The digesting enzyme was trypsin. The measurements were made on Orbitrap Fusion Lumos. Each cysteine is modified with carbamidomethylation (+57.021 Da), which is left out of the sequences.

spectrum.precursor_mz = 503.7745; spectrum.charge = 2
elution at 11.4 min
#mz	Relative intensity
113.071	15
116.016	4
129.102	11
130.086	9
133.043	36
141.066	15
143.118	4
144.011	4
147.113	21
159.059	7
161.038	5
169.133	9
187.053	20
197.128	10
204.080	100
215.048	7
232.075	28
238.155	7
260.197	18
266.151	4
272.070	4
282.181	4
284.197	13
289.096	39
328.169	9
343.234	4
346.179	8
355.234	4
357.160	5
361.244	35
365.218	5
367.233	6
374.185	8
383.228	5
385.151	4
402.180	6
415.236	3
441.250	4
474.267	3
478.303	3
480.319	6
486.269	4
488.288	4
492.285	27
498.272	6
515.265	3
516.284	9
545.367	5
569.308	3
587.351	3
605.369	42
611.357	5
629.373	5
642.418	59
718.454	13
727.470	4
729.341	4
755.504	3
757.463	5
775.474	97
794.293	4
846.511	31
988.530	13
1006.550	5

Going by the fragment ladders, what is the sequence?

Precursor m/z = 503.7745, charge = 2+, neutral mass = 1005.534 Da.

y series from the C-terminal end, starting value H2O + H+ (19.018):
y1 147.113: +128.095 = K
y2 260.197: +113.084 = L/I
y3 361.244: +101.047 = T
y4 492.285: +131.041 = M
y5 605.369: +113.084 = L/I
y6 718.454: +113.085 = L/I
y7 775.474: +57.020 = G
y8 846.511: +71.037 = A
MH+ minus the last y ion: 160.03 = C(+57.02)

From the N-terminus, the b series, with one proton (1.007) as its origin:
b2 232.075: +231.068 = possibly A + C(+57.02)
b3 289.096: +57.021 = G
b4 402.180: +113.084 = L/I
b5 515.265: +113.085 = L/I

The peptide that matches is CAGLLMTLK, with a calculated mass of 1005.535 Da. The ladders do not distinguish L from I.

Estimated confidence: 99%
Matched peaks: 129.102 (y(1)-18), 130.086 (y(1)-17), 133.043 (a(1)), 147.113 (y(1)), 204.080 (a(2)), 232.075 (b(2)), 260.197 (y(2)), 284.197 (internal-GLL), 289.096 (b(3)), 328.169 (internal-LMT-18), 343.234 (y(3)-18), 346.179 (internal-LMT), 355.234 (internal-AGLL), 361.244 (y(3)), 374.185 (a(4)), 402.180 (b(4)), 415.236 (internal-GLLM), 492.285 (y(4)), 515.265 (b(5)), 605.369 (y(5)), 718.454 (y(6)), 729.341 (b(7)-18), 757.463 (y(7)-18), 775.474 (y(7)), 846.511 (y(8))